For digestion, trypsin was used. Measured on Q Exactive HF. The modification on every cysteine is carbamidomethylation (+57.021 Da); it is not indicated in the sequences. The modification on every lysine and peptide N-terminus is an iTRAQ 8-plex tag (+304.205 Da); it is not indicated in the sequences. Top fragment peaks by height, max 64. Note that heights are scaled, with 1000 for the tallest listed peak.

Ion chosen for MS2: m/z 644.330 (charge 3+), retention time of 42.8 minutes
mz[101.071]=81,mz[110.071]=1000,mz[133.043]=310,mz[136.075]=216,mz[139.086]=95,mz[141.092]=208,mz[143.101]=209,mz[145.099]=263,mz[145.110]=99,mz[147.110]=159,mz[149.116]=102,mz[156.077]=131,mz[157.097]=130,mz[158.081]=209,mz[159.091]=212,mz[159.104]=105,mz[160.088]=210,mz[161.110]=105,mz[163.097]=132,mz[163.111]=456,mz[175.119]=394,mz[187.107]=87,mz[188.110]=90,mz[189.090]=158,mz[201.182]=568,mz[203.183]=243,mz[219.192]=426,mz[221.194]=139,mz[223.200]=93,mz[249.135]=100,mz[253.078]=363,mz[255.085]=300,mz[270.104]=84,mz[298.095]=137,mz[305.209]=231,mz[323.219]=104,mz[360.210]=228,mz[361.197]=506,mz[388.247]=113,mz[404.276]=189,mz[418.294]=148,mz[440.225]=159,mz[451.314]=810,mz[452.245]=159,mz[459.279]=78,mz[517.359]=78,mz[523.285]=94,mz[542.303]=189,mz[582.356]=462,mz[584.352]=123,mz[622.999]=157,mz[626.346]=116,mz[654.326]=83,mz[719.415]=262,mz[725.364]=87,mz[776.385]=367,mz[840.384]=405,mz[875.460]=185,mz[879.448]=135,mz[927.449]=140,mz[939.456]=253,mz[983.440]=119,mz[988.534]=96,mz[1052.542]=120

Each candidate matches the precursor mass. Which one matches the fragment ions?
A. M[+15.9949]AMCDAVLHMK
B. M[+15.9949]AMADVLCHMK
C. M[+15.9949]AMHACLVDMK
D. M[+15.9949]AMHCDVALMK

Best fit: B
Matched b and y ions by option: 7 for A, 13 for B, 5 for C and 5 for D.

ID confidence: 0.99
Annotated peaks: 110.071: H immonium; 133.043: C(cam) immonium; 305.209: tag ion; 360.210: y3^2+; 440.225: y4^2+; 451.314: y1; 452.245: b1; 523.285: b2; 582.356: y2; 622.999: prec-CH4SO^3+; 654.326: b3; 719.415: y3; 725.364: b4; 776.385: b5-CH4SO; 840.384: b5; 875.460: b6-CH4SO; 879.448: y4; 939.456: b6; 988.534: b7-CH4SO; 1052.542: b7